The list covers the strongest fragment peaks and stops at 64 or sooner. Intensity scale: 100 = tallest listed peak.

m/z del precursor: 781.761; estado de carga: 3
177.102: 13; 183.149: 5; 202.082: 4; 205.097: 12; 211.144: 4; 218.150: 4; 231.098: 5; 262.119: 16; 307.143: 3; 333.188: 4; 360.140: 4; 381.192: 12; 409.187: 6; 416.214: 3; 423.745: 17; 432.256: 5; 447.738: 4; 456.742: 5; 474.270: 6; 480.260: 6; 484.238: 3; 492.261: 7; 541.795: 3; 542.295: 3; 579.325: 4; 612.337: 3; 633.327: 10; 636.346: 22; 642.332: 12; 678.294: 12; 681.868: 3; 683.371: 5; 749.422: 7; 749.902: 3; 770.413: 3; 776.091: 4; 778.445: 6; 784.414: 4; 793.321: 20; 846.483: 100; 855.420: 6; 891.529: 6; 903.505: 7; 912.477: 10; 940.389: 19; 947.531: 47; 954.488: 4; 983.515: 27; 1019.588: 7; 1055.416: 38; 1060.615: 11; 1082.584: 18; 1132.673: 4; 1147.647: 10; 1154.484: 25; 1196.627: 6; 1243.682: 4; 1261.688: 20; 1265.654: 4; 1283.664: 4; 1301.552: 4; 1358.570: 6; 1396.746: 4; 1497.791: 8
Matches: {"KPGSLEATQAVNSLTPLGFVTGR": "99%"}
Formula: C103H171N29O33
Calculated monoisotopic mass: 2342.2594 Da
Share of listed intensity explained: 65%
Organism: Mus musculus
Precursor neutral mass: 2342.261 Da
Explained peaks: 333.19 [y3], 432.26 [y4], 579.33 [y5], 636.35 [y6], 846.48 [y8], 423.75 [y8++], 947.53 [y9], 474.27 [y9++], 1060.62 [y10], 1147.65 [y11], 1261.69 [y12], 612.34 [b6], 683.37 [b7], 784.41 [b8], 912.48 [b9], 456.74 [b9++], 983.52 [b10], 492.26 [b10++], 1082.58 [b11], 541.80 [b11++], 1196.63 [b12], 1283.66 [b13], 642.33 [b13++], 1396.75 [b14], 1497.79 [b15], 1243.68 [y12-H2O], 447.74 [b9-H2O++], 1265.65 [b13-H2O], 633.33 [b13-H2O++], 776.09 [prec-NH3+++], 177.10 [int GF-CO], 183.15 [int PL-CO], 202.08 [int NS], 205.10 [int GF], 211.14 [int PL], 416.21 [int NSLT], 484.24 [int PGSLE], 542.30 [b11++ isotope]

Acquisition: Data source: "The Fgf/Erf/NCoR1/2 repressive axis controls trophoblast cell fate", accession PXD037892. Taxonomy: Mus musculus. Recorded for this sample: strain: TSGFP trophoblast stem cell line; material: trophoblast stem cells; genotype: Tbl1x-3xFlag overexpression; treatment: PD0325901; dose: 3 µM; extract: anti-FLAG co-immunoprecipitation of nuclear extract, on-bead digest; method: Orbitrap Fusion Lumos. The digestion used trypsin. The peptide ions were fragmented by HCD.